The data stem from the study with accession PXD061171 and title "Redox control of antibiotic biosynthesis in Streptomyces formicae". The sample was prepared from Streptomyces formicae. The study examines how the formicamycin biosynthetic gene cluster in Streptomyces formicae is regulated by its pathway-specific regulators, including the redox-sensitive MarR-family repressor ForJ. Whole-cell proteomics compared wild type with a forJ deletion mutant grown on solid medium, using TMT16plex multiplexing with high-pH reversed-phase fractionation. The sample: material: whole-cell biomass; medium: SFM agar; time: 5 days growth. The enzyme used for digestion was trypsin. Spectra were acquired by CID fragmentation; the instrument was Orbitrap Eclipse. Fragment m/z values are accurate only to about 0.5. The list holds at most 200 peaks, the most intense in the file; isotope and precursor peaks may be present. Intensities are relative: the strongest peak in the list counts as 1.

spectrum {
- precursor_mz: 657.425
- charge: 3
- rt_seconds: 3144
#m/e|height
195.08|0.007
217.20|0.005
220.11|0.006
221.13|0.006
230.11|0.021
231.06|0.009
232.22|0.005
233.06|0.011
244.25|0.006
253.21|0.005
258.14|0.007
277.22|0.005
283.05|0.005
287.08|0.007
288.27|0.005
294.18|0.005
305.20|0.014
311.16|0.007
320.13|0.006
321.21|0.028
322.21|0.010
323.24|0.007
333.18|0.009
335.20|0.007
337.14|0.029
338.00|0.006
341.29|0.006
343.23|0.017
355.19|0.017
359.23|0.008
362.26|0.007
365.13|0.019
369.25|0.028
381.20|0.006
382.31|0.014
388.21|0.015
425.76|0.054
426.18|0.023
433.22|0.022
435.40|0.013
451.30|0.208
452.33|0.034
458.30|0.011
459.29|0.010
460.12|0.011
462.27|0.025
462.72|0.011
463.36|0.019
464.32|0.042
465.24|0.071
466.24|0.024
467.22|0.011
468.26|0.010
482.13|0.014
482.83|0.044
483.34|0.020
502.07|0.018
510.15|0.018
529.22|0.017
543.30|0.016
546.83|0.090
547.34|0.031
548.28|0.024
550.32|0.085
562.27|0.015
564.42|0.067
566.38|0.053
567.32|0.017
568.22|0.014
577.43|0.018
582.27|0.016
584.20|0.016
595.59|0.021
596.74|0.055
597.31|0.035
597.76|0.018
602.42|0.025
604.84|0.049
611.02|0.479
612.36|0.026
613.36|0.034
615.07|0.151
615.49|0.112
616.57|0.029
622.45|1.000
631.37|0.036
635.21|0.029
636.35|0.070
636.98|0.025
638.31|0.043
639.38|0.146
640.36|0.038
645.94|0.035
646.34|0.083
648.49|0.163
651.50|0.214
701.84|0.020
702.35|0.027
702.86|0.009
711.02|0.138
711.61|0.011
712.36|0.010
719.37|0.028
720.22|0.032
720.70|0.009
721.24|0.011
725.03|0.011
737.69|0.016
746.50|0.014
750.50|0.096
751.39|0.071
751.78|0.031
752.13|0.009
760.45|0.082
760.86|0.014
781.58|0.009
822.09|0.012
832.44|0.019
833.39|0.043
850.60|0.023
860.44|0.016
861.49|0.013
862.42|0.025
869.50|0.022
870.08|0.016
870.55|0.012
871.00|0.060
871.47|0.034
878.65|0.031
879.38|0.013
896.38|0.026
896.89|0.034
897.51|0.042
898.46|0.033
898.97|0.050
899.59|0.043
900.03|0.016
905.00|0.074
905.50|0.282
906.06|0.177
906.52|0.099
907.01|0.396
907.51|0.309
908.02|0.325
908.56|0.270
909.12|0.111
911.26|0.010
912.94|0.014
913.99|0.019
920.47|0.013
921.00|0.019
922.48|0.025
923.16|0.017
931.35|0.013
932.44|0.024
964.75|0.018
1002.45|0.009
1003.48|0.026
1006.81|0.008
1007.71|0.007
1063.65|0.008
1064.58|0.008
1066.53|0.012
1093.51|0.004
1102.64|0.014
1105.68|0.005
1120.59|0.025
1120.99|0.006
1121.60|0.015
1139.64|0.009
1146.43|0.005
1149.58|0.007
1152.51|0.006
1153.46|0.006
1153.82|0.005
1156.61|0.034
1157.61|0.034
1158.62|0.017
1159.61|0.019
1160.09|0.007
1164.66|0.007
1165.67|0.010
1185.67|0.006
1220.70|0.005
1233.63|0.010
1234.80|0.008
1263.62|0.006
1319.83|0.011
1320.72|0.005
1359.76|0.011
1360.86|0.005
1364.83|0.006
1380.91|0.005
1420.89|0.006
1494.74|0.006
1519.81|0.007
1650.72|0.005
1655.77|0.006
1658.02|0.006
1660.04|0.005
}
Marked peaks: 451.30 y1; 550.32 y2; 750.50 y4; 878.65 y5; 1120.59 y7; 369.25 b1²⁺; 850.60 b2; 425.76 b2²⁺; 482.83 b3²⁺; 546.83 b4²⁺; 611.02 b5²⁺; 711.02 b7²⁺; 760.45 b8²⁺; 433.22 y1-H2O; 452.33 y1 13C
Shortlist:
1. (tmtpro)-K(tmtpro)INQQVTVK(tmtpro) | 99%
Chemical formula: C70[13C]21H159N17[15N]6O23
Intensity explained: 17%
Bonds covered: 7 of 8
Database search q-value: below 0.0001
Protein: Trigger factor (tig, A0ABY3WR90)
Organism: Streptomyces formicae
Observed mass: 1969.253 Da